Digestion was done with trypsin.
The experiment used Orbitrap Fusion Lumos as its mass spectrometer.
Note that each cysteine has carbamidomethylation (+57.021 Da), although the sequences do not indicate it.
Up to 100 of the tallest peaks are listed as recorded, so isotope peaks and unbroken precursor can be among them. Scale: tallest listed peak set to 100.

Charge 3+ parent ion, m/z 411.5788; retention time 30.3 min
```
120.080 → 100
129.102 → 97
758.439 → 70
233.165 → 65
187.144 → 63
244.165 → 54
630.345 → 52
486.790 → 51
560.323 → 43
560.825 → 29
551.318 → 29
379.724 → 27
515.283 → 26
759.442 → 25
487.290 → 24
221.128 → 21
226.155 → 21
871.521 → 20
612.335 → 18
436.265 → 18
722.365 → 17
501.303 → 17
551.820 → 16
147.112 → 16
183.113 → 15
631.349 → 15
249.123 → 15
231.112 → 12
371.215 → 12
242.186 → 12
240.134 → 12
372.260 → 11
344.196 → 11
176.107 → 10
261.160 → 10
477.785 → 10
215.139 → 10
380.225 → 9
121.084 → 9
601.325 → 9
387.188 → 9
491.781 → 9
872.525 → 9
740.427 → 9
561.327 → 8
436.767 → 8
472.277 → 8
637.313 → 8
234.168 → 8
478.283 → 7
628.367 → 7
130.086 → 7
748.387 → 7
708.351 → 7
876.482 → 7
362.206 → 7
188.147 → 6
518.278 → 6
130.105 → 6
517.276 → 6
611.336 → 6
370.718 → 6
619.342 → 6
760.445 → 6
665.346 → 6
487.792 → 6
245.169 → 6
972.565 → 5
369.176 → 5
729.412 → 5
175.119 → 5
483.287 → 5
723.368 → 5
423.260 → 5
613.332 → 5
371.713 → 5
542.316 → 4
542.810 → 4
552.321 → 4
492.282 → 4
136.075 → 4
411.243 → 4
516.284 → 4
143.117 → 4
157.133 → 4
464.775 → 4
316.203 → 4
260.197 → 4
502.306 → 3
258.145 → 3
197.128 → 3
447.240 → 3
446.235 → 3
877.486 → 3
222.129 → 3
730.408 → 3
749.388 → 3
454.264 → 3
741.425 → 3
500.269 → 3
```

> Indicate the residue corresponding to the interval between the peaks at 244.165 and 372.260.
The spacing of 128.095 matches lysine (K), whose residue mass is 128.095.

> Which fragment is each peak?
y1 +K (147.112); y2 +P (244.165); y3 +K (372.260); y4 +E (501.303); y5 +E (630.345); y6 +K (758.439); y6^2 (379.724); y7 +L (871.521); y7^2 (436.265); y8 +T (972.565); y8^2 (486.790); y9^2 +F (560.323); b2 +LF (261.160); b3 +T (362.206); y1-H2O (129.102); y1-NH3 (130.086); y2-H2O (226.155); y4-H2O (483.287); y5-H2O (612.335); y6-H2O (740.427); y6-H2O^2 (370.718); y8-H2O^2 (477.785); y9-H2O^2 (551.318); b3-H2O (344.196); a2 (233.165); int. TL-CO (187.144); int. TL-H2O (197.128); int. TL (215.139); int. FT-CO (221.128); int. FT-H2O (231.112); int. KE-H2O (240.134); int. LK (242.186); int. FT (249.123); int. KE (258.145); int. KEE-H2O (369.176); int. KEE (387.188); int. TLKE (472.277); int. LKEE (500.269); int. KEEK (515.283); immonium F (120.080); immonium F 13C (121.084); y1-H2O 13C (130.105); int. TL-CO 13C (188.147); int. FT-CO 13C (222.129); a2 13C (234.168); y2 13C (245.169); y6^2 13C (380.225); y7^2 13C (436.767); y8-H2O^2 13C (478.283); y8^2 13C (487.290); y8^2 13C2 (487.792); y4 13C (502.306); int. KEEK 13C (516.284); y9-H2O^2 13C (551.820); y9-H2O^2 13C2 (552.321); y9^2 13C (560.825); y9^2 13C2 (561.327); y5 13C (631.349); y6-H2O 13C (741.425); y6 13C (759.442); y6 13C2 (760.445); y7 13C (872.525)

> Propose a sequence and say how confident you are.
LFTLKEEKPK - 0.99

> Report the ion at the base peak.
m/z 120.080 is due to immonium F, that is, the immonium ion of phenylalanine.

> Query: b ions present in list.
b2 and b3.

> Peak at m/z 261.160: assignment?
For m/z 261.160, the assignment is b2: the first 2 residues (LF), charge 1+.